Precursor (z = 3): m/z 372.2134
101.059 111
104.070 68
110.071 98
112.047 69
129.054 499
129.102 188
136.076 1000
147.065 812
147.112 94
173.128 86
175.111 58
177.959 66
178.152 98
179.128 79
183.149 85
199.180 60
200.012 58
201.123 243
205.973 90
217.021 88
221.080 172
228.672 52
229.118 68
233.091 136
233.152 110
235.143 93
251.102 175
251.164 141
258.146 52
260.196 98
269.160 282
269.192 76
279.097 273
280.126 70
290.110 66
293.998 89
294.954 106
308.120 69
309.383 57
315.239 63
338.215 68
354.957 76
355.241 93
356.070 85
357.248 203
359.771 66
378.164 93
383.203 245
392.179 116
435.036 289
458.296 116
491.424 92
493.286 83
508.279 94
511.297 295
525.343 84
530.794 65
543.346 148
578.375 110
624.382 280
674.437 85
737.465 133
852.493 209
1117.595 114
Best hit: VYDLLKNHL [0.99]
Elemental formula: C52H83N13O14; Backbone bonds with an ion: 7 of 8; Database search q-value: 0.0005; Protein match: M-phase phosphoprotein 8 (MPHOSPH8, Q99549)
What each peak is:
110.071 H immonium
136.076 Y immonium
235.143 a2
269.160 y2
378.164 b3
383.203 y3
392.179 internal-YDL
493.286 y4-H2O
508.279 y8^2
511.297 y4
624.382 y5
737.465 y6
852.493 y7

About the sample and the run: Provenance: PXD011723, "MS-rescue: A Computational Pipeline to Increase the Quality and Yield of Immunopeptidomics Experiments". Biological source: Homo sapiens. No protease was added before measurement. Instrument = Orbitrap Fusion Lumos.